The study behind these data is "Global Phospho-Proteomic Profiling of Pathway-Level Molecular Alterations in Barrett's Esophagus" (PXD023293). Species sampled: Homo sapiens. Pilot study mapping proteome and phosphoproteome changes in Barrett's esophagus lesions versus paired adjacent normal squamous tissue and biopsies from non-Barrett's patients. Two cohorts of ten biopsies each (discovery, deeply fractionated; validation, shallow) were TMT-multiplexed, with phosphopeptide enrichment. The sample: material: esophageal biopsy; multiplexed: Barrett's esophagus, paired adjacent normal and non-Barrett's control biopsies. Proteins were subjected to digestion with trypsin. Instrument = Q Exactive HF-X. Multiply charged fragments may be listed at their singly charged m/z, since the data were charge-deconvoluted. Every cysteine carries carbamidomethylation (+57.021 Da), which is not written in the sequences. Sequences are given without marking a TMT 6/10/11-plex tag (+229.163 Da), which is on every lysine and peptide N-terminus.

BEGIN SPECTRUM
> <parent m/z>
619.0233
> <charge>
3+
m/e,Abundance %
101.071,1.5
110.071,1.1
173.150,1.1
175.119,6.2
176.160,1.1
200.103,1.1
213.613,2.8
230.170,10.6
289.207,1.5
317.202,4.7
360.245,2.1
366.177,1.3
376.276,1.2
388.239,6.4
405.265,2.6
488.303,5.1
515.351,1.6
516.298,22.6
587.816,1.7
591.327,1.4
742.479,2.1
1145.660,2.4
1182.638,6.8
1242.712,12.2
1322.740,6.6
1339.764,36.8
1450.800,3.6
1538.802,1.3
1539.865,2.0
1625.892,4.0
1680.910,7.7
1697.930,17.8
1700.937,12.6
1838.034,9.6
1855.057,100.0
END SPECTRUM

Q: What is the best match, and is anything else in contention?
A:
1) SAQPPGNSQNIKR (confident, 99%)

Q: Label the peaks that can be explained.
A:
immonium Q	101.071
y(1)	175.119
int AQ	200.103
cleaved tag	230.170
a(1)	289.207
b(1)	317.202
a(2)	360.245
int PPGN	366.177
b(2)	388.239
a(3)	488.303
y(2)-NH3	515.351
b(3)	516.298
y(4)-NH3	742.479
y(8)	1145.660
y(9)	1242.712
y(10)-NH3	1322.740
y(10)	1339.764
y(11)-NH3	1450.800
precursor	1855.057

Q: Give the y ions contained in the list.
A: y1, y8, y9 and y10.